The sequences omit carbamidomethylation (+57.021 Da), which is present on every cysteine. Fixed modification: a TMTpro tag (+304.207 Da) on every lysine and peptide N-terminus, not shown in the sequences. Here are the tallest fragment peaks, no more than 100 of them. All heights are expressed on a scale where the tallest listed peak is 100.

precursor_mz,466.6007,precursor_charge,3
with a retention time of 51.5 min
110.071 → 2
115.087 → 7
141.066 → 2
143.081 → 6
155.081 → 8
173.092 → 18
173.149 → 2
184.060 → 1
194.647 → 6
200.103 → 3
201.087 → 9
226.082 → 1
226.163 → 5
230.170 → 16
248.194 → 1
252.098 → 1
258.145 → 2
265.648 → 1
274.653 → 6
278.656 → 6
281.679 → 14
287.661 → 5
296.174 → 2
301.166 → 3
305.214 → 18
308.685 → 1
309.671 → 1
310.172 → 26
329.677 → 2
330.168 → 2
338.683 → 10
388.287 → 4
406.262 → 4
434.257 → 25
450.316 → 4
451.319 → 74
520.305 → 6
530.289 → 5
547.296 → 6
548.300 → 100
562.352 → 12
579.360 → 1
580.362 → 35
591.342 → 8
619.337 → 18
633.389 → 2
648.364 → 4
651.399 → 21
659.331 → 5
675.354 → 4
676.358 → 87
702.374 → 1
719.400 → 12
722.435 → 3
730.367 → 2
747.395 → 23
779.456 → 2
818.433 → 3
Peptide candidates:
#1 ENAGAAEK [firm, 99%]
Modifications: only the fixed ones | Elemental formula: C47[13C]14H102N12[15N]4O20 | Neutral mass: 1396.780 Da | Residues whose order the peaks leave open: none
Peak assignments: 115.09 (AA-CO internal); 143.08 (AA internal); 173.09 (AE-CO internal); 200.10 (AGA internal); 201.09 (AE internal); 226.16 (y1^2+); 281.68 (y2-H2O^2+); 305.21 (whole tag); 406.26 (a1); 434.26 (b1); 451.32 (y1); 520.31 (a2); 530.29 (b2-H2O); 548.30 (b2); 562.35 (y2-H2O); 580.36 (y2); 591.34 (a3); 619.34 (b3); 633.39 (y3-H2O); 648.36 (a4); 651.40 (y3); 659.33 (b4-NH3); 676.36 (b4); 719.40 (a5); 722.44 (y4); 730.37 (b5-NH3); 747.40 (b5); 779.46 (y5); 818.43 (b6)

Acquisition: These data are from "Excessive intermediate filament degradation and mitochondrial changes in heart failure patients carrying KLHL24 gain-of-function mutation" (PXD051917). Origin (species): Homo sapiens. The protein sample was treated with trypsin for digestion. The fragmentation method was HCD, and the measurements were made on Orbitrap Exploris 480.